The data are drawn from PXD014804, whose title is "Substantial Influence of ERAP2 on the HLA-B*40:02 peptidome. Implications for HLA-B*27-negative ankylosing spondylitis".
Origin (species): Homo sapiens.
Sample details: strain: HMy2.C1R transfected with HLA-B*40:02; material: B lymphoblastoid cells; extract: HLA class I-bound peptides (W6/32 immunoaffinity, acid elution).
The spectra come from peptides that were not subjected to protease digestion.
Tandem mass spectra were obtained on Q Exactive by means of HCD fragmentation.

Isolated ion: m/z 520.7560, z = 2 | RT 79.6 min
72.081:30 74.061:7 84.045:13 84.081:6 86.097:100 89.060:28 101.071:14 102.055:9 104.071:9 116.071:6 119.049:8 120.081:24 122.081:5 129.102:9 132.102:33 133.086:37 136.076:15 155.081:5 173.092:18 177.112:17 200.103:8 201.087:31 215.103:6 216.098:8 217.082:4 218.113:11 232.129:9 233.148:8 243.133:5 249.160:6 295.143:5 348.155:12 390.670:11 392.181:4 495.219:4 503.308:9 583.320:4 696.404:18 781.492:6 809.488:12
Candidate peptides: {"AEFFLSQQA": "95%"}
Modified residues: none; Elemental formula: C48H69N11O15; Monoisotopic mass: 1039.4975 Da; Precursor mass error: -0.0 ppm; Bond coverage: 4 of 8; From protein: Anaphase-promoting complex subunit 5 (ANAPC5, Q9UJX4); Position in protein: 212-220; Protein's organism: Homo sapiens; Residues the ladder does not order: A1-E2, L5-Q7, Q8-A9
Peak annotations:
218.113	y2
201.087	b2
348.155	b3
495.219	b4
200.103	y2-H2O
173.092	a2
84.045	immonium E-H2O
86.097	immonium L/I
101.071	immonium Q
102.055	immonium E
120.081	immonium F